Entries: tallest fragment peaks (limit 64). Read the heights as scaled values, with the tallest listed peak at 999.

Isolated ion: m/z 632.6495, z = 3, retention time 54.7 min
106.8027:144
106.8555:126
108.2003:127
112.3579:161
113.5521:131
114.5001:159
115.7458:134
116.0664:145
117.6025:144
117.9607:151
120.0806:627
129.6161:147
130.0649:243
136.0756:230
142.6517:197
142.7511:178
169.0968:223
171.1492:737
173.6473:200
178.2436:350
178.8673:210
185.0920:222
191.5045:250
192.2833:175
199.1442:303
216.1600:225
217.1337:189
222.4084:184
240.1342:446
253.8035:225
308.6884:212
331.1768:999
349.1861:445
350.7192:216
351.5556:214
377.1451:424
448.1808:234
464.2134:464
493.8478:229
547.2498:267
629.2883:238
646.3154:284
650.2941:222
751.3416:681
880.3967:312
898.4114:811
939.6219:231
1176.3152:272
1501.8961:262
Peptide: VVNDFAPAAIFTWDW[+15.9949]K (30%); else another sequence or form (70%)
Neutral mass: 1894.927 Da
Peaks accounted for:
106.8027:144 none
106.8555:126 none
108.2003:127 none
112.3579:161 none
113.5521:131 none
114.5001:159 none
115.7458:134 none
116.0664:145 none
117.6025:144 none
117.9607:151 none
120.0806:627 imm. F
129.6161:147 none
130.0649:243 none
136.0756:230 none
142.6517:197 none
142.7511:178 none
169.0968:223 none
171.1492:737 a2
173.6473:200 none
178.2436:350 none
178.8673:210 none
185.0920:222 none
191.5045:250 none
192.2833:175 none
199.1442:303 b2
216.1600:225 none
217.1337:189 none
222.4084:184 none
240.1342:446 internal APA
253.8035:225 none
308.6884:212 none
331.1768:999 y2-18
349.1861:445 y2
350.7192:216 none
351.5556:214 none
377.1451:424 internal NDF
448.1808:234 internal NDFA
464.2134:464 y3
493.8478:229 none
547.2498:267 none
629.2883:238 b6-17
646.3154:284 b6
650.2941:222 y4
751.3416:681 y5
880.3967:312 y6-18
898.4114:811 y6
939.6219:231 none
1176.3152:272 none
1501.8961:262 none

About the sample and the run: The sample analysed here came from Prevotella intermedia ATCC 25611 = DSM 20706. Sample details: strain: ATCC 25611; medium: brain-heart infusion and tryptic soy broth with hemin, vitamin K and cysteine; time: 24 h growth. Enzymatic digestion was performed using trypsin. Instrument: Orbitrap Fusion Lumos.